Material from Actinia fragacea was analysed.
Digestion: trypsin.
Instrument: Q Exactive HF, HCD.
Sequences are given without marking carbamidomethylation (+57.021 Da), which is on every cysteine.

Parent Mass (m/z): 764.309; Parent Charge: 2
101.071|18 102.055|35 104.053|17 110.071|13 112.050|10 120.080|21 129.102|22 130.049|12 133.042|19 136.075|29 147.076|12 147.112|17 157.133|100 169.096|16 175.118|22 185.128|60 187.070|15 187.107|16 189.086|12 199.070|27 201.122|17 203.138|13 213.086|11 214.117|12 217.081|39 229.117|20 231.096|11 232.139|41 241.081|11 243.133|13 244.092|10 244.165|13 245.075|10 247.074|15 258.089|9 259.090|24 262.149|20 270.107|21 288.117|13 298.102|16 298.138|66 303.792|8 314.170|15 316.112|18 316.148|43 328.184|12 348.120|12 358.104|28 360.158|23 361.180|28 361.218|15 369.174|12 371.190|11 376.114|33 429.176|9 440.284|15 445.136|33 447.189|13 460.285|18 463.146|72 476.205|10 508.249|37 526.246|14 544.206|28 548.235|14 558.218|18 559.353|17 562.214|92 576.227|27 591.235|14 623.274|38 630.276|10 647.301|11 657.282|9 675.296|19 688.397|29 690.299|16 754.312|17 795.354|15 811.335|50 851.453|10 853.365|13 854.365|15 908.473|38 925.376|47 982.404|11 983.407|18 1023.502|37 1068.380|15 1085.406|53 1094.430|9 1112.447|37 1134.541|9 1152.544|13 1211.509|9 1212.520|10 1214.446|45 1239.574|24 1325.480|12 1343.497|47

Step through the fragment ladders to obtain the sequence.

Precursor: m/z 764.309; charge: 2+; neutral mass: 1526.603 Da.

y ladder (C-terminus first), start = water + proton (19.018):
y1 175.118: +156.100 = R
y2 232.139: +57.021 = G
y3 361.180: +129.041 = E
y4 508.249: +147.069 = F
y5 623.274: +115.025 = D
y6 754.312: +131.038 = M
y7 811.335: +57.023 = G
y8 925.376: +114.041 = N
y9 1085.406: +160.030 = C(+57.02)
y10 1214.446: +129.040 = E
y11 1343.497: +129.051 = E
How far from the last y ion to MH+? 184.11 = a gap that may be A + L/I (this step gives no order)

Series: b; read from: N-terminus; start: a proton (1.007):
b2 185.128: +184.121 = a gap that may be A + L/I (this step gives no order)
b3 314.170: +129.042 = E

What the steps support is [184.121 Da]EECNGMDFEGR; they leave the rest open.

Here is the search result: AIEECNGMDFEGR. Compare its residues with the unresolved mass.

AI accounts for the 184.121 gap (calc. 184.121).
Total: 1526.613 Da calculated, 1526.603 Da from the precursor.

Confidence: 0.99
Marked peaks:
m/z 102.055: immonium E
m/z 104.053: immonium M
m/z 120.080: immonium F
m/z 133.042: immonium C(cam)
m/z 157.133: a2
m/z 175.118: y1
m/z 185.128: b2
m/z 232.139: y2
m/z 314.170: b3
m/z 361.180: y3
m/z 508.249: y4
m/z 623.274: y5
m/z 754.312: y6
m/z 811.335: y7
m/z 925.376: y8
m/z 1068.380: y9-17
m/z 1085.406: y9
m/z 1214.446: y10
m/z 1325.480: y11-18
m/z 1343.497: y11